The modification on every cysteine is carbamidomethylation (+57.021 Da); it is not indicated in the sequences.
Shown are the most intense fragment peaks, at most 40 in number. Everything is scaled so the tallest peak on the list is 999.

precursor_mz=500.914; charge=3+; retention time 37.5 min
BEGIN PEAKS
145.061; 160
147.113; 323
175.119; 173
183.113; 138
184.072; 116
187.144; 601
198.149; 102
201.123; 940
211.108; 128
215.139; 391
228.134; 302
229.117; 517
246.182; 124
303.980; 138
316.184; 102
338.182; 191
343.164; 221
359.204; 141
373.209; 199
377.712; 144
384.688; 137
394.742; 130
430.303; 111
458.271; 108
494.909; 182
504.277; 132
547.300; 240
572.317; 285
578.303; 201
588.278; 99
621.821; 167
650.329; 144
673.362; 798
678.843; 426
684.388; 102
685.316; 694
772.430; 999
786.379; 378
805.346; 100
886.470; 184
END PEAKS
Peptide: GSGGSGSSEHLDALVK
Estimated confidence: fairly confident, 90%
Molecular formula: C61H101N19O25
Calculated mass: 1499.7216 Da
Share of listed intensity explained: 18%
Bonds covered: 7 of 15
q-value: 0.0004
Protein: Glutaredoxin-related protein 5, mitochondrial (GLRX5, A6QLZ6)
Protein positions: 36-51
Species: Bos taurus
Order not shown by the fragments: G1-S2, G6-D12, A13-L14
Peaks accounted for:
147.113  y1
246.182  y2
430.303  y4
578.303  y11^2
621.821  y12^2
650.329  y13^2
678.843  y14^2
145.061  b2
184.072  b3-H2O
494.909  parent-H2O^3

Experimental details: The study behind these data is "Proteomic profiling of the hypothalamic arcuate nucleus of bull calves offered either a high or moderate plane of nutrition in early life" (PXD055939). In terms of species, the sample is from Bos taurus. Experimental condition: material: hypothalamic arcuate nucleus. The sample was digested using trypsin. Fragmentation was carried out by HCD, with Q Exactive HF as the instrument.